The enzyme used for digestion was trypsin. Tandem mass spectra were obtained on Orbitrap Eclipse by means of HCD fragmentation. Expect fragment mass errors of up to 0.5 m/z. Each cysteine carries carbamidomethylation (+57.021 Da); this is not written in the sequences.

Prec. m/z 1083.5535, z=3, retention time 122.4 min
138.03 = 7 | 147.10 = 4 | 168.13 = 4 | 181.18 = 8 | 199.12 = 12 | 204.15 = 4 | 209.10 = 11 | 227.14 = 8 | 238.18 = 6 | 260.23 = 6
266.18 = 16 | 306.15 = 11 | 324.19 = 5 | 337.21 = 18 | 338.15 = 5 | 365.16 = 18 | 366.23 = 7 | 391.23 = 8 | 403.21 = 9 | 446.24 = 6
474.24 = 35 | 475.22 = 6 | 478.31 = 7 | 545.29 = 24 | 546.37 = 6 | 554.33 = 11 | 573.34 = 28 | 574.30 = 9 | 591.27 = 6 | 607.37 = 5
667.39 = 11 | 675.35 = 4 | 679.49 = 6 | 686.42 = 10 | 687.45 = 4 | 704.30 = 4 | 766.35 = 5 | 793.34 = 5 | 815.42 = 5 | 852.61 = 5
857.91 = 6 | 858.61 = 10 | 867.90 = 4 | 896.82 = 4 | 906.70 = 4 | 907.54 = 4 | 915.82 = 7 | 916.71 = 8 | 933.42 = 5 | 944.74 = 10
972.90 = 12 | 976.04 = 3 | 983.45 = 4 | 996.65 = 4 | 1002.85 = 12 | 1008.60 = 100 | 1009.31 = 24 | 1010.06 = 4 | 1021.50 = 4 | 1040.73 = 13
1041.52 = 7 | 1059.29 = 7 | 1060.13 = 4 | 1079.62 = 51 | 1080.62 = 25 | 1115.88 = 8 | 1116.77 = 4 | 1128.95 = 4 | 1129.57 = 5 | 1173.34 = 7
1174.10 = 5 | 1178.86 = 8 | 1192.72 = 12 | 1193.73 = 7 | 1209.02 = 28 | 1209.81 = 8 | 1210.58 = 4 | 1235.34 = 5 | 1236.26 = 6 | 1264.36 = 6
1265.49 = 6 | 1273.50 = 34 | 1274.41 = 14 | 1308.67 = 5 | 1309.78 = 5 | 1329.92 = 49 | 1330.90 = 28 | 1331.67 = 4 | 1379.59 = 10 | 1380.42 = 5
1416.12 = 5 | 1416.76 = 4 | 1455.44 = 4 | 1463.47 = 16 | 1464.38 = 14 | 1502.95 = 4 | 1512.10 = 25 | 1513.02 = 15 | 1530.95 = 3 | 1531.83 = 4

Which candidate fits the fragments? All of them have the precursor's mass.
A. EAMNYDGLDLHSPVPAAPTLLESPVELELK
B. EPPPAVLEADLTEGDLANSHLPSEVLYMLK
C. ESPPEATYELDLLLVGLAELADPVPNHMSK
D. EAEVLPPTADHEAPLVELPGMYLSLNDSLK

Result: B, EPPPAVLEADLTEGDLANSHLPSEVLYMLK.

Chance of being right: 0.99
Fragment assignments:
147.10	y1+
199.12	a2+
209.10	b2-H2O+
227.14	b2+
260.23	y2+
306.15	b3-H2O+
324.19	b3+
391.23	y3+
403.21	b4-H2O+
474.24	b5-H2O+
475.22	b5-H2O+ isotope
554.33	y4+
573.34	b6-H2O+
574.30	b6-H2O+ isotope
591.27	b6+
667.39	y5+
686.42	b7-H2O+
687.45	b7-H2O+ isotope
704.30	b7+
857.91	y15++
1008.60	y18++
1040.73	y29+++
1059.29	y19++
1079.62	y9+
1080.62	y9+ isotope
1115.88	y20++
1173.34	y21++
1192.72	y10+
1193.73	y10+ isotope
1209.02	y22++
1273.50	y23++
1329.92	y24++ or y11+
1379.59	y25++
1416.76	y12+
1463.47	y27++
1512.10	y28++
1530.95	y13+